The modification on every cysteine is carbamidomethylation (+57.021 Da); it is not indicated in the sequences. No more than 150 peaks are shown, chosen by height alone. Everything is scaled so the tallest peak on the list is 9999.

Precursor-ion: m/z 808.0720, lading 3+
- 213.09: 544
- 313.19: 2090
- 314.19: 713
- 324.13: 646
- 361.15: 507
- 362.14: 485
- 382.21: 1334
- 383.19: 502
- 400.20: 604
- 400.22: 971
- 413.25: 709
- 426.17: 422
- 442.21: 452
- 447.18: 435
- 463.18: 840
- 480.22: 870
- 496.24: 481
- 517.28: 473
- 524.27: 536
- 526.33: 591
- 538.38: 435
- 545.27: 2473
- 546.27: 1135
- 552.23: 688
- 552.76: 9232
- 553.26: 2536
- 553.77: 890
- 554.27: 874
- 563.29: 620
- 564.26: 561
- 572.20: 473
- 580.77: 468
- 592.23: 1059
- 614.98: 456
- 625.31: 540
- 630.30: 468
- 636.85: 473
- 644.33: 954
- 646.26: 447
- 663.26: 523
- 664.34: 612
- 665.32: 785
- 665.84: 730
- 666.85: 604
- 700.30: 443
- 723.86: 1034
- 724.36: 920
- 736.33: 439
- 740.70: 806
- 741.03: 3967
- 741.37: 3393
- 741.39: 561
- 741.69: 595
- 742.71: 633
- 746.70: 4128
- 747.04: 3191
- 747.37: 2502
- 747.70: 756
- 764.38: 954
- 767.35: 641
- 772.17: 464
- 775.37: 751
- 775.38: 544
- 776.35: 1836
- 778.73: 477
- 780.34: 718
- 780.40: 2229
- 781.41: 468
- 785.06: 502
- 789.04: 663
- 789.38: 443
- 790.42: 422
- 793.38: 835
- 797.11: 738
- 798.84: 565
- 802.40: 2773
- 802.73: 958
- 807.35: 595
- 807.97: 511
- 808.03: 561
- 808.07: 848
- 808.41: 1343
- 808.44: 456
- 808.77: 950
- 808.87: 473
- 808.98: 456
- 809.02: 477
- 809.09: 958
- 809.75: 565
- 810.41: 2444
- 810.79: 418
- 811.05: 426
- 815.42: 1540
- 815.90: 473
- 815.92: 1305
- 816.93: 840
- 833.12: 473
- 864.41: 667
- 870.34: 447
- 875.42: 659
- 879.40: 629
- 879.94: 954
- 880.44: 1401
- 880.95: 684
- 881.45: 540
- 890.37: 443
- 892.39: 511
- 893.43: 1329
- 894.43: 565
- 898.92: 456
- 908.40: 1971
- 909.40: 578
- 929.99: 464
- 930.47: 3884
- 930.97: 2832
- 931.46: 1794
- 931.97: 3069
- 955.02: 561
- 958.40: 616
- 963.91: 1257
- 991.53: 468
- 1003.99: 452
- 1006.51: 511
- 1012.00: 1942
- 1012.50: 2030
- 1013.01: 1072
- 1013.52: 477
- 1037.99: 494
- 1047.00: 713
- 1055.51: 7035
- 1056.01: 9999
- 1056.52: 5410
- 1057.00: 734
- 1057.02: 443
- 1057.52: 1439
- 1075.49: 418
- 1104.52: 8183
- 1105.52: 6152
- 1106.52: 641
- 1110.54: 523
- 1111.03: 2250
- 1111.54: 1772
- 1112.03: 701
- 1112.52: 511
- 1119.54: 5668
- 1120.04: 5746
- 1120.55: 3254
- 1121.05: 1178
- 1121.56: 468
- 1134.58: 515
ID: AIQSYTEALDLLPQDDDKSTAK - 99%
Modifications: none; Formula: C104H168N26O40; Monoisotopic mass: 2421.1911 Da; Matched intensity: 64%; Bond coverage: 11 of 21; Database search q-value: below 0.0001
Identified fragments:
  313.19 b3
  314.19 b3 isotope
  382.21 b4-H2O
  383.19 b4-NH3
  400.22 b4
  545.27 b5-H2O
  546.27 b5-H2O isotope
  552.76 y10^2
  553.26 y10^2 isotope
  553.77 y10^2 2nd isotope
  554.27 y10^2 3rd isotope
  563.29 b5
  665.84 y12^2
  746.70 y20^3
  747.37 y7-NH3
  764.38 y7
  775.37 b7-H2O
  776.35 b7-NH3
  793.38 b7
  802.40 parent-NH3^3
  802.73 parent-NH3^3 isotope
  808.07 parent^3
  808.41 parent^3 isotope
  815.42 y15^2
  815.92 y15^2 isotope
  864.41 b8
  879.40 y8
  879.94 y16^2
  880.44 y16^2 isotope
  880.95 y16^2 2nd isotope
  881.45 y16^2 3rd isotope
  930.47 y17^2
  930.97 y17^2 isotope
  931.46 y17^2 2nd isotope
  931.97 y17^2 3rd isotope
  1012.00 y18^2
  1012.50 y18^2 isotope
  1013.01 y18^2 2nd isotope
  1047.00 y19-NH3^2
  1055.51 y19^2
  1056.01 y19^2 isotope
  1056.52 y19^2 2nd isotope
  1057.02 y19^2 3rd isotope
  1075.49 b10-NH3
  1104.52 y10
  1105.52 y10 isotope
  1106.52 y10 2nd isotope
  1110.54 y20-H2O^2
  1111.03 y20-NH3^2
  1111.54 y20-NH3^2 isotope
  1119.54 y20^2
  1120.04 y20^2 isotope
  1120.55 y20^2 2nd isotope
  1121.05 y20^2 3rd isotope

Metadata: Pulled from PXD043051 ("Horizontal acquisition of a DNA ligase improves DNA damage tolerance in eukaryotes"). Sample: Adineta vaga. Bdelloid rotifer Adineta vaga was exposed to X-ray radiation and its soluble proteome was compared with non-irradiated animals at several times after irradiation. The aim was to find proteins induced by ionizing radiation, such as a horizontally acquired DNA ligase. Conditions of this sample: material: whole animal soluble protein extract. For digestion, trypsin was used. Acquisition instrument: timsTOF Pro.